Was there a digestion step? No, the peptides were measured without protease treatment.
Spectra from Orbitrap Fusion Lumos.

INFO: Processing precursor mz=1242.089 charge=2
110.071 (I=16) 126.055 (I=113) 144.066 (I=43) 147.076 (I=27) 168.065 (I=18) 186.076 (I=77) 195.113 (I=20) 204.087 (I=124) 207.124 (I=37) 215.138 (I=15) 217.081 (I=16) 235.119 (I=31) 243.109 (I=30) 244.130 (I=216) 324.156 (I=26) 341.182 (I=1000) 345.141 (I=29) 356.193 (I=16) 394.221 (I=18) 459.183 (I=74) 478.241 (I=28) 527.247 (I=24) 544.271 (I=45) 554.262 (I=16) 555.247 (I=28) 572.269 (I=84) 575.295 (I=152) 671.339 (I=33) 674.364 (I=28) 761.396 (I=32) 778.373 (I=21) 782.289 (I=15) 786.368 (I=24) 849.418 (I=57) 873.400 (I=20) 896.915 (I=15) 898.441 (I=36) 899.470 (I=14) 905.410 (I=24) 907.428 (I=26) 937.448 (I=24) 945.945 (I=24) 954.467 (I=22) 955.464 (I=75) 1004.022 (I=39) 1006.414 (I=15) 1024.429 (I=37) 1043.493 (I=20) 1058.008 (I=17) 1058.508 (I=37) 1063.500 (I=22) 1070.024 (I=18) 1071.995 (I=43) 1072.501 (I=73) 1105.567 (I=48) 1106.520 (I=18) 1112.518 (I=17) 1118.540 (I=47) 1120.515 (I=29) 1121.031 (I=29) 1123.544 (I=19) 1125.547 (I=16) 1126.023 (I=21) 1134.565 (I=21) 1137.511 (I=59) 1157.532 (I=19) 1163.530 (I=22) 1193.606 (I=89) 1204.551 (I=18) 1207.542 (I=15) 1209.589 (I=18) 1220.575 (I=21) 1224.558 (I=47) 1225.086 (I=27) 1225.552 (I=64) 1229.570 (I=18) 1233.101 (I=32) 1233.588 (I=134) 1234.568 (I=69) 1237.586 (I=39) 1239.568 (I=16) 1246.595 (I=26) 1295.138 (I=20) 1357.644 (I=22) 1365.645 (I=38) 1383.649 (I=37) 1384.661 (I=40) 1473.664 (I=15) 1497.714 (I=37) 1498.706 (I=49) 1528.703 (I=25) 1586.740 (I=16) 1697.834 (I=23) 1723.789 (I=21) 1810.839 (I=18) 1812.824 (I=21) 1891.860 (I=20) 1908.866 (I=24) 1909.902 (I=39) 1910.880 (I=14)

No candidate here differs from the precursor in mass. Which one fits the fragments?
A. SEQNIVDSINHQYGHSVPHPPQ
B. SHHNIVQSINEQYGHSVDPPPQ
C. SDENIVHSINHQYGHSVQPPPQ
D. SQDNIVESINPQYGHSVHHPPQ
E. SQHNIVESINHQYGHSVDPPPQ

SEQNIVDSINHQYGHSVPHPPQ, option A.

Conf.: 99%
Peak labels: 110.071 (imm(H)), 147.076 (y1), 195.113 (internal PP), 207.124 (internal PH-CO), 217.081 (b2), 235.119 (internal PH), 243.109 (internal QN), 244.130 (y2), 324.156 (y3-NH3), 341.182 (y3), 345.141 (b3), 356.193 (internal QNI), 459.183 (b4), 478.241 (y4), 544.271 (a5), 554.262 (b5-H2O), 555.247 (b5-NH3), 572.269 (b5), 575.295 (y5), 671.339 (b6), 674.364 (y6), 761.396 (y7), 786.368 (b7), 849.418 (y15 2+), 873.400 (b8), 896.915 (b16-NH3 2+), 898.441 (y8), 905.410 (b16 2+), 937.448 (y9-H2O), 945.945 (b17-H2O 2+), 955.464 (y9), 1063.500 (b19-NH3 2+), 1070.024 (y19 2+), 1071.995 (b19 2+), 1072.501 (b19 2+ isotope), 1118.540 (y10), 1120.515 (b20 2+), 1125.547 (y20-NH3 2+), 1209.589 (a11), 1220.575 (b11-NH3), 1229.570 (y11-NH3), 1233.101 (parent-H2O 2+), 1233.588 (parent-NH3 2+), 1237.586 (b11), 1246.595 (y11), 1365.645 (b12), 1383.649 (y12), 1384.661 (y12 isotope), 1497.714 (y13), 1498.706 (y13 isotope), 1528.703 (b13), 1697.834 (y15), 1812.824 (y16), 1891.860 (b17-NH3), 1908.866 (b17)